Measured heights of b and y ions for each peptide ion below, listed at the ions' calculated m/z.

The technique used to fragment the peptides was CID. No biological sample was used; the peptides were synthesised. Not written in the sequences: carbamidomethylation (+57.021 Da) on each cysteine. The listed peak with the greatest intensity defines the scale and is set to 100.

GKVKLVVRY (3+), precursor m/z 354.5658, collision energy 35
169.595	5 [y2++],
182.081	7 [y1],
186.124	19 [b2],
207.147	3 [b4++],
219.129	1 [y3++],
263.689	18 [b5++],
268.663	18 [y4++],
285.192	9 [b3],
313.223	20 [b6++],
325.205	11 [y5++],
338.182	14 [y2],
389.253	8 [y6++],
413.287	17 [b4],
437.251	100 [y3],
438.787	81 [y7++],
440.808	9 [b8++],
502.834	2 [y8++],
526.371	8 [b5],
536.319	96 [y4],
649.403	22 [y5]

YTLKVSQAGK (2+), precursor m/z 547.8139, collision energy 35
204.134	8 [y2],
265.118	14 [b2],
275.171	9 [y3],
303.186	5 [b5++],
346.703	5 [b6++],
359.216	15 [y7++],
378.202	18 [b3],
403.230	9 [y4],
410.732	5 [b7++],
415.758	58 [y8++],
446.250	6 [b8++],
466.282	53 [y9++],
474.761	8 [b9++],
490.262	64 [y5],
506.297	18 [b4],
589.330	100 [y6],
605.366	26 [b5],
692.398	12 [b6],
717.425	73 [y7],
820.456	11 [b7],
830.509	56 [y8],
891.493	12 [b8],
931.557	9 [y9],
948.515	18 [b9]

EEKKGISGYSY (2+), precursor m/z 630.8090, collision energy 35
182.081	6 [y1],
259.092	3 [b2],
269.113	43 [y2],
343.198	1 [b6++],
387.187	2 [b3],
415.224	4 [b8++],
432.177	6 [y3],
437.719	3 [y8++],
489.198	8 [y4],
496.756	8 [b9++],
501.766	100 [y9++],
515.282	8 [b4],
540.272	60 [b10++],
566.288	58 [y10++],
572.304	2 [b5],
576.230	17 [y5],
685.388	15 [b6],
689.314	3 [y6],
746.336	10 [y7],
772.420	7 [b7],
829.441	5 [b8],
874.430	16 [y8],
992.505	17 [b9],
1002.525	14 [y9],
1079.537	11 [b10]

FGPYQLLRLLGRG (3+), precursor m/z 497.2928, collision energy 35
205.097	6 [b2],
289.162	3 [y3],
336.219	6 [y6++],
392.761	8 [y7++],
449.303	11 [y8++],
465.213	3 [b4],
488.274	8 [b8++],
513.333	11 [y9++],
515.330	6 [y5],
594.864	17 [y10++],
643.391	100 [y11++],
671.901	58 [y12++]

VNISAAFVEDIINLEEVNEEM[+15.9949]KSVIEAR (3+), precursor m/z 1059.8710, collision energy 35
327.203	1 [b3],
414.235	2 [b4],
485.272	2 [b5],
556.309	4 [b6],
587.351	1 [y5],
604.303	1 [y10++],
703.377	5 [b7],
775.380	2 [y13++],
802.446	5 [b8],
839.901	2 [y14++],
896.443	2 [y15++],
931.488	3 [b9],
953.465	13 [y16++],
1010.007	14 [y17++],
1124.062	26 [y19++],
1159.599	2 [b11],
1188.584	75 [y20++],
1238.118	75 [y21++],
1272.683	1 [b12],
1311.652	100 [y22++],
1347.171	79 [y23++],
1382.689	32 [y24++],
1426.205	65 [y25++],
1482.747	15 [y26++]

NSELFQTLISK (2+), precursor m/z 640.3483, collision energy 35
202.082	14 [b2],
234.145	25 [y2],
331.125	27 [b3],
347.229	33 [y3],
444.209	34 [b4],
460.313	21 [y4],
539.811	5 [y9++],
561.361	27 [y5],
583.327	12 [y10++],
591.277	18 [b5],
689.419	43 [y6],
719.336	12 [b6],
820.384	13 [b7],
836.488	100 [y7],
933.468	22 [b8],
949.572	64 [y8],
1046.552	43 [b9],
1078.614	38 [y9],
1133.584	8 [b10]

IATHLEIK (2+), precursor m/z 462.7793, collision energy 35
147.113	9 [y1],
185.128	14 [b2],
260.197	84 [y2],
286.176	5 [b3],
320.195	4 [y5++],
370.719	66 [y6++],
389.239	5 [y3],
406.237	42 [y7++],
423.235	7 [b4],
502.324	15 [y4],
536.319	7 [b5],
639.382	23 [y5],
665.362	100 [b6],
740.430	65 [y6],
778.446	20 [b7],
811.467	18 [y7]

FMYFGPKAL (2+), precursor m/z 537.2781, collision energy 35
203.139	40 [y2],
279.116	33 [b2],
398.224	7 [y7++],
428.287	13 [y4],
442.180	26 [b3],
463.744	2 [y8++],
471.731	23 [b8++],
485.308	44 [y5],
589.248	7 [b4],
632.377	52 [y6],
646.269	7 [b5],
795.440	100 [y7],
871.417	9 [b7],
926.480	4 [y8],
942.454	15 [b8]

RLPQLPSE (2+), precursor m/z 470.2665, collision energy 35
148.060	2 [y1],
235.092	2 [y2],
270.192	8 [b2],
332.145	87 [y3],
353.224	10 [b6++],
396.740	4 [b7++],
445.229	10 [y4],
495.304	12 [b4],
608.388	100 [b5],
670.341	8 [y6],
792.473	6 [b7]

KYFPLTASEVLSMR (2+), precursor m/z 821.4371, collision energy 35
292.166	3 [b2],
393.191	4 [y3],
411.231	3 [b7++],
439.234	12 [b3],
454.747	2 [b8++],
497.255	1 [y9++],
506.276	5 [y4],
519.269	1 [b9++],
536.287	2 [b4],
602.324	15 [y11++],
605.344	11 [y5],
649.371	6 [b5],
668.861	2 [b12++],
675.858	24 [y12++],
734.387	7 [y6],
750.419	7 [b6],
757.390	10 [y13++],
892.456	13 [y8],
908.488	2 [b8],
993.503	24 [y9],
1037.530	3 [b9],
1106.587	12 [y10],
1136.599	5 [b10],
1203.640	100 [y11],
1249.683	3 [b11],
1336.715	1 [b12],
1350.709	23 [y12],
1467.755	3 [b13],
1513.772	14 [y13]